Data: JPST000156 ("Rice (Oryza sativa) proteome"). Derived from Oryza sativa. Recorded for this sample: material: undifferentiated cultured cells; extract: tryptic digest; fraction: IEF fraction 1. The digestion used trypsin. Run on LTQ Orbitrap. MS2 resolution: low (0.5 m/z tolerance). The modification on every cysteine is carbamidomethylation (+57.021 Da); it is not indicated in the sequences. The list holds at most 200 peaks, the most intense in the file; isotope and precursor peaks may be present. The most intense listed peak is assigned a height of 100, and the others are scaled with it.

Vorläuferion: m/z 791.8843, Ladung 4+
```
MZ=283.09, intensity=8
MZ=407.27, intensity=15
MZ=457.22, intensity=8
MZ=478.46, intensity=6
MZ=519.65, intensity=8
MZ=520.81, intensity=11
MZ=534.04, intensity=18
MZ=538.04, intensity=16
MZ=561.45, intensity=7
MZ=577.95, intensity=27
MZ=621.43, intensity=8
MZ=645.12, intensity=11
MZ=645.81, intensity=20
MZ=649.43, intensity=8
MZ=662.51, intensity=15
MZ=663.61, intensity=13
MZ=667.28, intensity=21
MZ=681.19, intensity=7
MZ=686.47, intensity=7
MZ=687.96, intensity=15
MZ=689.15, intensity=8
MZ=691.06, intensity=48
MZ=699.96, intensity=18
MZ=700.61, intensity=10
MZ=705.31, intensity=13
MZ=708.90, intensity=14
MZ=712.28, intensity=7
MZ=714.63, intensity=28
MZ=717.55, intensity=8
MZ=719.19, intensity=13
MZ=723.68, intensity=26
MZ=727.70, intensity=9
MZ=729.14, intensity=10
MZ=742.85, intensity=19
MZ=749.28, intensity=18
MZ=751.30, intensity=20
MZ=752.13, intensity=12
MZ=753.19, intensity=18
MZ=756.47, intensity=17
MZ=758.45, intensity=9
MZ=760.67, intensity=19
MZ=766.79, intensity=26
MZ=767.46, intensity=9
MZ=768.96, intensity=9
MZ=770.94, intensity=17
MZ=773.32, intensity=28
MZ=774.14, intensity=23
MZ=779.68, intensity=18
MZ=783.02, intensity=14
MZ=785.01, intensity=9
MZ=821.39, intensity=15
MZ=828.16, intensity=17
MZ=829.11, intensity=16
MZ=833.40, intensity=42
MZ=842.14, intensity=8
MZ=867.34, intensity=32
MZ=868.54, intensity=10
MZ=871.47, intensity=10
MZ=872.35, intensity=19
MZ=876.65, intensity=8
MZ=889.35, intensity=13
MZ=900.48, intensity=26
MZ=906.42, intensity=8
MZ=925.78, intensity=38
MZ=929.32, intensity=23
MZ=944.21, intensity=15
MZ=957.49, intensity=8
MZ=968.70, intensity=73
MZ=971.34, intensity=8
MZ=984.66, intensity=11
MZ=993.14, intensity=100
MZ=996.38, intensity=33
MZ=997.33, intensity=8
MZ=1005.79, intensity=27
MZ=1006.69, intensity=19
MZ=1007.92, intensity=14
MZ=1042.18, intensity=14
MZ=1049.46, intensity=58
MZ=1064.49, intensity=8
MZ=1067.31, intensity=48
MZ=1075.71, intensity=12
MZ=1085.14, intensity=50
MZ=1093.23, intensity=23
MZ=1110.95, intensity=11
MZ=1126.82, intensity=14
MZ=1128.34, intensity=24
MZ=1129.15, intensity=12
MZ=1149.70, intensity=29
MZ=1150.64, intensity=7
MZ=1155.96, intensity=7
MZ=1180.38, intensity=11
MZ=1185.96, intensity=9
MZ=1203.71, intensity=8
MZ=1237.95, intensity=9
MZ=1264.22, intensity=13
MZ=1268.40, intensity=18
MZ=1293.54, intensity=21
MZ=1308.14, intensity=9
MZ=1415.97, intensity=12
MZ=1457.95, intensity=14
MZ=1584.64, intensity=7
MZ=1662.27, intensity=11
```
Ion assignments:
* 538.04 = y4+
* 667.28 = y5+
* 867.34 = y7+
* 996.38 = y8+
* 1067.31 = y9+
* 1180.38 = y10+
* 712.28 = y12++
* 1005.79 = y17++
* 1126.82 = y20++
* 457.22 = b8++
* 577.95 = b11++
* 621.43 = b12++
* 714.63 = b13++
* 770.94 = b14++
* 872.35 = b16++
* 929.32 = b17++
* 993.14 = b18++
* 1049.46 = b19++
* 1085.14 = b20++
* 1149.70 = b21++
* 833.40 = b23+++
* 876.65 = b24+++
* 925.78 = b25+++
* 968.70 = b26+++
* 868.54 = y7+ isotope
* 997.33 = y8+ isotope
First choice: KKIEDAIDGAISWLDSNQLAEAEEFEDK
Probability correct: 99%
PTMs: none
Chemical formula: C138H214N34O51
Precursor error: -3.7 ppm
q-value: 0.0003
Protein match: Os03g0276500 protein (Os03g0276500, A3AGK4)
Neutral mass: 3163.508 Da